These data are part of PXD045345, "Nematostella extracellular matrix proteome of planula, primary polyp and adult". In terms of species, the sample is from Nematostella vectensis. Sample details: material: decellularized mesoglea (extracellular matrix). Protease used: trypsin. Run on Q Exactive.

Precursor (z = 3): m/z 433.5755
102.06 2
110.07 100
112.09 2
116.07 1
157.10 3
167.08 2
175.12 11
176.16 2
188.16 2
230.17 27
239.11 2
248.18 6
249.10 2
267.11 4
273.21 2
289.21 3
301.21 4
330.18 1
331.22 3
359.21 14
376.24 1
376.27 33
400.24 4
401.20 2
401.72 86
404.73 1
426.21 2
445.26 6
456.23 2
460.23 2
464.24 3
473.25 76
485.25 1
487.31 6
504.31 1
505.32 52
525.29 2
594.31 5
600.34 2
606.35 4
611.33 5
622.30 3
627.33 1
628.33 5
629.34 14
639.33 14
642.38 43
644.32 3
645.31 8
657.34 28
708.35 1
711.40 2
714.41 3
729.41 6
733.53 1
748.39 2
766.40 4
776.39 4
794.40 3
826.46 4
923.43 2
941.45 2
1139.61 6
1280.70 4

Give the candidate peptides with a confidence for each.
(+229.16)-ENPSHEK(+229.16), 0.99

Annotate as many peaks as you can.
immonium E 102.06
immonium H 110.07
cleaved tag 230.17
internal HE-CO 239.11
internal HE-H2O 249.10
internal HE 267.11
a1+ 331.22
b1+ 359.21
y1+ 376.27
y5-H2O++ 404.73
a2+ 445.26
b2-NH3+ 456.23
b2+ 473.25
y2-H2O+ 487.31
y2+ 505.32
a4+ 629.34
b4-H2O+ 639.33
y3+ 642.38
b4+ 657.34
y4-H2O+ 711.40
y4+ 729.41
a5+ 766.40
b5-H2O+ 776.39
b5+ 794.40
y5+ 826.46
b6+ 923.43

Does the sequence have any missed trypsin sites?
Missed cleavages: none.

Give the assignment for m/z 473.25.
m/z 473.25 represents b2+, namely the first 2 residues (EN), charge 1+.

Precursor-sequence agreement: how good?
Theoretical m/z = 433.5750, thus error = +1.1 ppm.

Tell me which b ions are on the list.
b1, b2, b4, b5 and b6.